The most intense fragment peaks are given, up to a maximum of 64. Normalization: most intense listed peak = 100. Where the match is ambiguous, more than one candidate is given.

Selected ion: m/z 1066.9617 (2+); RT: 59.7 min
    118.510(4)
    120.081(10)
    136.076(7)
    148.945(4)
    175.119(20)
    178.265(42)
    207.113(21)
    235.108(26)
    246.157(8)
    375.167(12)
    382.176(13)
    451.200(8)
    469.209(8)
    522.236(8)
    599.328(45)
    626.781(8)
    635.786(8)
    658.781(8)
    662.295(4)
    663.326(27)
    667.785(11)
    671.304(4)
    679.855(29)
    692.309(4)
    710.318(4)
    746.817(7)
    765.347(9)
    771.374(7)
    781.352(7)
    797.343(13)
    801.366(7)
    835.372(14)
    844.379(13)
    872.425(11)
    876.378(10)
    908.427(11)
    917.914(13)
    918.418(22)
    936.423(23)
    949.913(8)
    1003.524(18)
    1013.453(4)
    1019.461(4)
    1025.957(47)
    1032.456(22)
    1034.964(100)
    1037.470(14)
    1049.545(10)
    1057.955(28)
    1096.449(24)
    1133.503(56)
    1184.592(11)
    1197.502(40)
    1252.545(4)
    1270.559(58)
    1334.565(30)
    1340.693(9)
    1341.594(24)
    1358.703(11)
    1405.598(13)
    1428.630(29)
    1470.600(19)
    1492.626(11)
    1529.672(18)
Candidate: AYFSATSAHTC(+57.02)TGDGGGM(+15.99)VAR
Est. probability: 99%
Mods: carbamidomethylation on C11 and oxidation on M18 | Molecular formula: C87H133N27O32S2 | Precursor error: +1.7 ppm | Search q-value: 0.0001 | From protein: Succinate dehydrogenase flavoprotein subunit (sdhA, Q2K3E5) | Residues: 222-242 | Neutral mass: 2131.909 Da | Order not fixed by the main ion series: A1-Y2, G13-D14, G15-V19
Fragment ions: 120.081 imm F, 136.076 imm Y, 175.119 y1, 207.113 a2, 235.108 b2, 246.157 y2, 375.167 int(GM(+15.99)VA), 382.176 b3, 451.200 b4-H2O, 469.209 b4, 522.236 b5-H2O, 599.328 y7-CH4SO, 635.786 y13-CH4SO^2, 658.781 y13-H2O^2, 663.326 y7, 667.785 y13^2, 710.318 b7-H2O, 746.817 y15^2, 765.347 y16-CH4SO^2, 771.374 y9-CH4SO, 781.352 b8-H2O, 797.343 y16^2, 835.372 y9, 844.379 y18-CH4SO^2, 872.425 y10-CH4SO, 876.378 y18^2, 908.427 a9, 917.914 y19-CH4SO^2, 918.418 b9-H2O, 936.423 b9, 949.913 y19^2, 1019.461 b10-H2O, 1032.456 y11-CH4SO, 1034.964 p-CH4SO^2, 1037.470 b10, 1057.955 p-H2O^2, 1096.449 y11, 1133.503 y12-CH4SO, 1197.502 b11, 1270.559 y13-CH4SO, 1334.565 y13, 1341.594 y14-CH4SO, 1405.598 y14, 1428.630 y15-CH4SO, 1470.600 b14, 1492.626 y15, 1529.672 y16-CH4SO

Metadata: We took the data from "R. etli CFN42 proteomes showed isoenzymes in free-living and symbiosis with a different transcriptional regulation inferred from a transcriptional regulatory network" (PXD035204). Taxon: Rhizobium etli CFN 42. Sample details: strain: CFN42; material: free-living cells; setting: free-living culture; time: 6 h growth; medium: minimal medium with ammonium chloride and succinate. Proteolytic enzyme: trypsin. Mass spectrometer: LTQ. Fragmentation method: HCD.